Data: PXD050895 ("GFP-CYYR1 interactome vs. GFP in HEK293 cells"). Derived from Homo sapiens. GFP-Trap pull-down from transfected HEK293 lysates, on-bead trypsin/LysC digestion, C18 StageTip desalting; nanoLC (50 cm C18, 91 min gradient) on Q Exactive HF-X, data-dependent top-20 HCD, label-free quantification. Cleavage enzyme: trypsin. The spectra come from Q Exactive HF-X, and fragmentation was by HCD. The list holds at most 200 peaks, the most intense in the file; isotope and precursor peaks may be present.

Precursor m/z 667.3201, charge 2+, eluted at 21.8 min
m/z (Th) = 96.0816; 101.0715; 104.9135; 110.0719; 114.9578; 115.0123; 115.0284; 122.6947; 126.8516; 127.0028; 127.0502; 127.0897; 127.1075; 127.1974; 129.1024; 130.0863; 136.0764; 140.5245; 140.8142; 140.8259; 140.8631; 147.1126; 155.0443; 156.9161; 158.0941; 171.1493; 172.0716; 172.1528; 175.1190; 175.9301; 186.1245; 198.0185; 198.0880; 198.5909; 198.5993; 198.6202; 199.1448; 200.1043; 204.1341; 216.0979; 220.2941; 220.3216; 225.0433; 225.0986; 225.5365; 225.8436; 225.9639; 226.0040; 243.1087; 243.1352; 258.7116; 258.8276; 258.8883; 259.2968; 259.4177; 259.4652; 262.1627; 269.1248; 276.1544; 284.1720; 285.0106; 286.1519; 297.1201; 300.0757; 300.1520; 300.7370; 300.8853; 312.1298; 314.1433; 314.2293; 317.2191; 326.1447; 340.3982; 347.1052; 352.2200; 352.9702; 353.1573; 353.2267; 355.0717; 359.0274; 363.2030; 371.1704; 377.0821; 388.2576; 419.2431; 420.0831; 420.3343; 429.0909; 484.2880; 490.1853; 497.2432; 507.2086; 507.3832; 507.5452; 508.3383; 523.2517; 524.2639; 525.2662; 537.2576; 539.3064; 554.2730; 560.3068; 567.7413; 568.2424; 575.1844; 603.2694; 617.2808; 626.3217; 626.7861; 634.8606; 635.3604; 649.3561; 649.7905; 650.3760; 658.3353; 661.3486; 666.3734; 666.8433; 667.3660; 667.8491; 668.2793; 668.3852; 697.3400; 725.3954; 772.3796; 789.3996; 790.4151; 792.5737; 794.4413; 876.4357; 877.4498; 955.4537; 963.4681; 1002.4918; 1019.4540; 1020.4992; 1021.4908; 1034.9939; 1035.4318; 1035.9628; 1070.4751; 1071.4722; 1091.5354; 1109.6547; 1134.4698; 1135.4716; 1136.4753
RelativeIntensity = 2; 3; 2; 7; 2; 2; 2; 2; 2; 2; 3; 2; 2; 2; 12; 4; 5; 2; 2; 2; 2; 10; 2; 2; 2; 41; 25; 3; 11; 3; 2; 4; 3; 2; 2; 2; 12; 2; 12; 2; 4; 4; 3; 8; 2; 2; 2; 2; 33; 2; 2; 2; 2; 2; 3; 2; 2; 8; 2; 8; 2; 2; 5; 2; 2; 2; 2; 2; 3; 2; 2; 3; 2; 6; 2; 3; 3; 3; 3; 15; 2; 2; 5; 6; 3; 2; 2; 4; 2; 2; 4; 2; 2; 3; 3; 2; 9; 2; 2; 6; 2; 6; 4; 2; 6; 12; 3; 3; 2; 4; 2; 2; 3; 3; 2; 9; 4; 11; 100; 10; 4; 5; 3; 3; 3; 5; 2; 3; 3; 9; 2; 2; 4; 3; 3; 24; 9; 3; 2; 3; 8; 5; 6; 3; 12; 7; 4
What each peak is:
- y1, 147.11
- y2, 204.13
- y3, 317.22
- y4, 388.26
- y6, 560.31
- y7, 661.35
- y8, 789.40
- y9, 876.44
- y10, 963.47
- y11, 1020.50
- y12, 1091.54
- b2, 172.07
- b3, 243.11
- b4, 314.14
- b5, 371.17
- y1-18, 129.10
- y1-17, 130.09
- y2-18, 186.12
- y8-17, 772.38
- y11-18, 1002.49
- y12-18^2, 537.26
- b2-17, 155.04
- b3-18, 225.10
- b4-17, 297.12
- b5-18, 353.16
- a4, 286.15
- internal AGS-18, 198.09
- internal AAG, 200.10
- internal AGS, 216.10
- imm Q, 101.07
Interpretation: GNAAGSSQTGDALGK
Assignment confidence: very strong, 99%
Alternatives: nothing close
PTMs: none; Error: -1.0 ppm; Share of listed intensity explained: 28%; Taxon: Homo sapiens; Stretches of unproven order: G1-N2, G10-D11